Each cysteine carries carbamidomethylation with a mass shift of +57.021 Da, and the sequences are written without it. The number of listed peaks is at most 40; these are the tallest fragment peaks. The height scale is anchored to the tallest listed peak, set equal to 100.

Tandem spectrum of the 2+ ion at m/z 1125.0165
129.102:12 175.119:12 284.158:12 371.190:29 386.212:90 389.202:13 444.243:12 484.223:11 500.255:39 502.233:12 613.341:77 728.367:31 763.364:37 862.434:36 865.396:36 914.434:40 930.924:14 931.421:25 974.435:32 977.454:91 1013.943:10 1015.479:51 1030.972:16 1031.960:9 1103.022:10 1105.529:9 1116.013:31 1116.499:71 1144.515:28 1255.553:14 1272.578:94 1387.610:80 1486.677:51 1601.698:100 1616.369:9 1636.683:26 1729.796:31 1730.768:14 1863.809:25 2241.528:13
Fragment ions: y14 (1601.698), y11 (1272.578), b9 (977.454), y3 (386.212), y12 (1387.610), y5 (613.341), prec-NH3++ (1116.499), y9 (1015.479), y13 (1486.677), y8 (914.434), y4 (500.255), b7 (763.364), b8 (862.434), y15++ (865.396), y17++ (974.435), prec-H2O++ (1116.013), y15 (1729.796), y6 (728.367), b4-H2O (371.190), y10 (1144.515), b15 (1636.683), b17 (1863.809), y16++ M+1 (931.421), y18++ (1030.972), y11-NH3 (1255.553), y16++ (930.924), b4 (389.202), b5-H2O (502.233), y1 (175.119), b3-H2O (284.158), b10 (1105.529)
Ranking:
1. TSLSMKDVDQETGEDLNPNR, secure, 99%
Modifications: none
Theoretical neutral mass: 2248.0278 Da
Precursor error: -4.1 ppm
Bonds covered: 16 of 19
From protein: ATP-dependent RNA helicase DHX8 (DHX8, Q14562)
Position in protein: 331-350
Organism: Homo sapiens
Precursor neutral mass: 2248.018 Da

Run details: Sampled organism(s): Homo sapiens. Digest: trypsin. The data were collected using HCD fragmentation.